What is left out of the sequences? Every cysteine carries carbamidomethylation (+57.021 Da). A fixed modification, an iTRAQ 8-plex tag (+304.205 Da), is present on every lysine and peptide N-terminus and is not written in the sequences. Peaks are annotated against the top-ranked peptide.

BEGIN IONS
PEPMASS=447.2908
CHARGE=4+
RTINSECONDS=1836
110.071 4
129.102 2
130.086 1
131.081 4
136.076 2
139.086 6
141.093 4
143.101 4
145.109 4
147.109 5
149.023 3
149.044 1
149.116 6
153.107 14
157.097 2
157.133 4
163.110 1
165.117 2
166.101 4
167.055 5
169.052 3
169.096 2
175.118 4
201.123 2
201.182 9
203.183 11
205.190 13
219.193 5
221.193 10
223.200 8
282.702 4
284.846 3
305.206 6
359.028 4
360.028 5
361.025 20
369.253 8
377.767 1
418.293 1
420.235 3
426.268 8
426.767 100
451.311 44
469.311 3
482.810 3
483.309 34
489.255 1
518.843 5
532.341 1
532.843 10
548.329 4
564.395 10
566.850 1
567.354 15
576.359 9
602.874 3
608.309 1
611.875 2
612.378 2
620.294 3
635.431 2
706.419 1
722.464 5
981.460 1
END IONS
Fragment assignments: y2²⁺ = 282.702; b1²⁺ = 369.253; b2²⁺ = 426.767; y1 = 451.311; b3²⁺ = 483.309; b4²⁺ = 532.843; y2 = 564.395; b5-H2O²⁺ = 567.354; b5²⁺ = 576.359; b6-H2O²⁺ = 602.874; b6²⁺ = 611.875; b6²⁺ M+1 = 612.378; y3 = 635.431; y4 = 722.464
Peptide call: KDLVSALK [good, 90%]
PTMs: only the fixed ones
Formula: C60[13C]21H144N19[15N]3O21
Monoisotopic mass: 1785.1492 Da
Precursor error: -8.4 ppm
Matched intensity: 53%
Bonds covered: 7 of 7
Precursor neutral mass: 1785.134 Da

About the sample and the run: Digestion enzyme: trypsin. The data come from Q Exactive.